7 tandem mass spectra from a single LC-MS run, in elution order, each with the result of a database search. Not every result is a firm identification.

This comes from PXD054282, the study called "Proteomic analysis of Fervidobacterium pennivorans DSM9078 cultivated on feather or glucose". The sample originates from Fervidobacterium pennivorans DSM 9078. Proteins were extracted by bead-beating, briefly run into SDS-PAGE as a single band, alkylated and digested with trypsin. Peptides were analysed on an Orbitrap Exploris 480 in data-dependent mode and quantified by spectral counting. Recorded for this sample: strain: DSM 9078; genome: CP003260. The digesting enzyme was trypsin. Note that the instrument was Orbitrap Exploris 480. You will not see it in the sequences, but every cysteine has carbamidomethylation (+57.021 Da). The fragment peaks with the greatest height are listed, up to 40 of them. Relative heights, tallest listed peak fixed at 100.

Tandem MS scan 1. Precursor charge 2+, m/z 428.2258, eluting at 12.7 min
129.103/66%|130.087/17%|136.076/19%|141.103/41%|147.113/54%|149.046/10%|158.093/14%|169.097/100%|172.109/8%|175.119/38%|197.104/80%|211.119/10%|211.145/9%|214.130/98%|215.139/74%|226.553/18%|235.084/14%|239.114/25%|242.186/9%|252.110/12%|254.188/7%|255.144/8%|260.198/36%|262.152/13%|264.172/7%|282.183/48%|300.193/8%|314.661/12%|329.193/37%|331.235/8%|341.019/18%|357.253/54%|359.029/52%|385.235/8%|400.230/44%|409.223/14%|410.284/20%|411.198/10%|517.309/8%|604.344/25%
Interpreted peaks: 175.119 y1 +R; 517.309 y5; 604.344 y6 +S; 252.110 b2 +NH; 158.093 y1-NH3; 235.084 b2-NH3
Call: NHSAIGTR - 0.65

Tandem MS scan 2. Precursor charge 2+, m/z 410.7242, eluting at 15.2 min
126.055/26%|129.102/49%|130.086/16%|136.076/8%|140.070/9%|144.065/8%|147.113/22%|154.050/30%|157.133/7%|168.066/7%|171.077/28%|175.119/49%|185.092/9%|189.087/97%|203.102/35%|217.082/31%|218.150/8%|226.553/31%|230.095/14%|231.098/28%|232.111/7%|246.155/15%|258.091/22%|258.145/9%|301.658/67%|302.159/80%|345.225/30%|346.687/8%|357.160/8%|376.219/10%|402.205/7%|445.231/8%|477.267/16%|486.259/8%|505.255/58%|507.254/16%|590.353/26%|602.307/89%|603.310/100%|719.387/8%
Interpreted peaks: 147.113 y1 +K; 218.150 y2 +A; 590.353 y6; 719.387 y7 +E; 231.098 b2 +TE; 129.102 y1-H2O; 130.086 y1-NH3; 203.102 a2
Call: TEALTSAK - 0.50

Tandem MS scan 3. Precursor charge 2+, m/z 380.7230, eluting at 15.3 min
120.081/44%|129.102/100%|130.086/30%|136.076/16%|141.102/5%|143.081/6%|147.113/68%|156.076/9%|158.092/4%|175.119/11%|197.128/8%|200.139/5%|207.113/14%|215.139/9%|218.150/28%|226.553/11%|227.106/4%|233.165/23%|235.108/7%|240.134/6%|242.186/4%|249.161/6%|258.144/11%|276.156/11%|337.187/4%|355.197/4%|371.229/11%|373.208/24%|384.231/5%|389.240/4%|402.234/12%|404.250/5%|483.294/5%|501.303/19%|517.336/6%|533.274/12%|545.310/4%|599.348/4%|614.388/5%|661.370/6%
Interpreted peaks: 147.113 y1 +K; 218.150 y2 +A; 402.234 y4 +PS; 533.274 y5 +M; 661.370 y6 +K; 129.102 y1-H2O; 130.086 y1-NH3; 200.139 y2-H2O
Call: VKMPSAK - 0.90

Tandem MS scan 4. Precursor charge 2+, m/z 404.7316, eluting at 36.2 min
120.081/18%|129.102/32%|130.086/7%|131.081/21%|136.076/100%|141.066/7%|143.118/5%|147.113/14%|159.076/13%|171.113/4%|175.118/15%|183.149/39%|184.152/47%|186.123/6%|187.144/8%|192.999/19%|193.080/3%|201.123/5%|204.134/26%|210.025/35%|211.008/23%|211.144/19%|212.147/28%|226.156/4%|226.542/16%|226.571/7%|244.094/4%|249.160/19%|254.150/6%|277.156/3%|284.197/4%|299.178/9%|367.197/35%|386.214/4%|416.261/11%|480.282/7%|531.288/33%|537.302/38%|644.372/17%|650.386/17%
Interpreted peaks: -
Call: unknown

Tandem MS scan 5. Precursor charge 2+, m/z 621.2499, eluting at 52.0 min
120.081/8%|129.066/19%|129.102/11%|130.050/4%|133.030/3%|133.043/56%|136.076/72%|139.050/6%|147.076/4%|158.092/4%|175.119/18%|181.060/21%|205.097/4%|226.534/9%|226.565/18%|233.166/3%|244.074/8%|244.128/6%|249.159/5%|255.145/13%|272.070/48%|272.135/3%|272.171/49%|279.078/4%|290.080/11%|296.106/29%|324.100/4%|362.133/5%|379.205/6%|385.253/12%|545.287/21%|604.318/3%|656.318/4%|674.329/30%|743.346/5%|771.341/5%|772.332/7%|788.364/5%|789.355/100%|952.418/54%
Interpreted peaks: -
Call: unknown

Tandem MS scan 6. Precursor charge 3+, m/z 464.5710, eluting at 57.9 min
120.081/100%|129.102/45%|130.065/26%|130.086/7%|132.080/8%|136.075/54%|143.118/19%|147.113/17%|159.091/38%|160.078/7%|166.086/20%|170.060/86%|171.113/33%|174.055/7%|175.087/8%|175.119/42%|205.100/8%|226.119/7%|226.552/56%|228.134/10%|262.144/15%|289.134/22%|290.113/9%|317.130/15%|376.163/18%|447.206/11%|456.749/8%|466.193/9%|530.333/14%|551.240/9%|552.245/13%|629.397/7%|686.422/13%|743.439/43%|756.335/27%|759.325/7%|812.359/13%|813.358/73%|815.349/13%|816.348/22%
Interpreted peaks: -
Call: not identified

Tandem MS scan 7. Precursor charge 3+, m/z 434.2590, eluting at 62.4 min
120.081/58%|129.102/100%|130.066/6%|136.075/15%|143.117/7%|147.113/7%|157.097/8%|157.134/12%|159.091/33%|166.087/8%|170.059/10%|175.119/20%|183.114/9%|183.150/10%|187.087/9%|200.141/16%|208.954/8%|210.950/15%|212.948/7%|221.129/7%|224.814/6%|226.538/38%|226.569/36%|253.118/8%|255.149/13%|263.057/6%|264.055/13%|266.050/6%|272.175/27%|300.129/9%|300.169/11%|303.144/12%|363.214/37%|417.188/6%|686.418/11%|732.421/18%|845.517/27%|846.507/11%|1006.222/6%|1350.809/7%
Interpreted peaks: -
Call: unknown